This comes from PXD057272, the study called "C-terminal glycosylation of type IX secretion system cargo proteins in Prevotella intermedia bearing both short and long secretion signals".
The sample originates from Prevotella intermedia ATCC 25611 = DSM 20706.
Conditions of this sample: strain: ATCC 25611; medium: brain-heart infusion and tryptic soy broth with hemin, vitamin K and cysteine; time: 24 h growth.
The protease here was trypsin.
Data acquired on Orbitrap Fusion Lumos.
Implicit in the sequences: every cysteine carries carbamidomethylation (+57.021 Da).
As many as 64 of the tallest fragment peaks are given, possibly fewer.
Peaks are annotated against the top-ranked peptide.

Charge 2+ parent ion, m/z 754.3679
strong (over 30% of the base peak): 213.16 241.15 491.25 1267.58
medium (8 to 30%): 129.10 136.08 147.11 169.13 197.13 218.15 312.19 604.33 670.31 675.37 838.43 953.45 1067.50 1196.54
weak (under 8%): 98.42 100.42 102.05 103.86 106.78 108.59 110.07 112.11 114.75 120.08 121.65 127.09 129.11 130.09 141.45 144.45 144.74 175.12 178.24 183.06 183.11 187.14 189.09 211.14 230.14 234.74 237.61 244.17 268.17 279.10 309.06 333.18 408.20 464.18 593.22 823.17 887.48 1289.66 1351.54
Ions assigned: 102.05: immonium E, 129.10: y1-H2O, 130.09: y1-NH3, 136.08: immonium Y, 147.11: y1, 213.16: a2, 218.15: y2, 241.15: b2, 279.10: int(DY), 312.19: b3, 333.18: y3, 464.18: int(NDYA), 491.25: y5, 604.33: y6, 670.31: b6, 675.37: y7, 838.43: y8, 953.45: y9, 1067.50: y10, 1196.54: y11, 1267.58: y12
Possible identities:
  [+26.0157]-TLAENDYALSADAK [low, 60%]
Measured neutral mass: 1506.721 Da